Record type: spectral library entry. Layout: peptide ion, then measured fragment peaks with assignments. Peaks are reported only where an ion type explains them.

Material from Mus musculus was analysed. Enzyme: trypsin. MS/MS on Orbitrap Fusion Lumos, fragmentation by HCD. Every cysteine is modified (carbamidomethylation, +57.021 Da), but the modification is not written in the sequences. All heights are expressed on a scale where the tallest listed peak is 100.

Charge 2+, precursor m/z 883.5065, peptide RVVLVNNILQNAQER
112.087 3.80 imm R-NH3
157.108 4.30 y1-H2O
175.119 22.63 y1
239.150 6.04 b2-NH3
304.162 3.82 y2
338.218 4.41 b3-NH3
451.304 4.03 b4-NH3
567.394 7.65 b5
600.275 4.99 y5-NH3
667.903 4.41 b12^2
745.361 3.56 y6
795.484 7.00 b7
858.443 7.33 y7
874.992 100.00 precursor-NH3^2
880.573 8.72 a8
908.569 7.06 b8
971.523 5.03 y8
993.657 4.78 a9
1021.651 12.93 b9
1085.570 6.09 y9
1149.713 6.37 b10
1199.613 15.06 y10
1263.755 5.69 b11
1298.677 7.95 y11
1306.796 5.04 a12
1334.784 6.29 b12
1411.761 6.42 y12
1462.852 3.63 b13
1510.831 8.53 y13
1563.900 5.84 a14
1591.888 12.07 b14
1609.896 11.21 y14
Posterior probability: 99%

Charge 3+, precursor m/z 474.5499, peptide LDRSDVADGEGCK
129.102 46.36 y1-H2O
130.086 6.90 y1-NH3
147.113 13.37 y1
159.076 7.19 int AD-CO
187.071 13.59 int AD
201.123 8.26 a2
294.143 15.64 b5^2
307.143 11.69 y2
364.165 48.16 y3
493.206 13.66 y4
550.229 61.29 y5
587.278 100.00 b5
647.243 9.89 y6-H2O
654.777 7.61 y12^2
665.256 78.98 y6
686.346 72.46 b6
718.282 10.87 y7-H2O
729.388 7.75 a7
736.292 29.16 y7
757.385 19.58 b7
872.409 7.03 b8
Posterior probability: 99%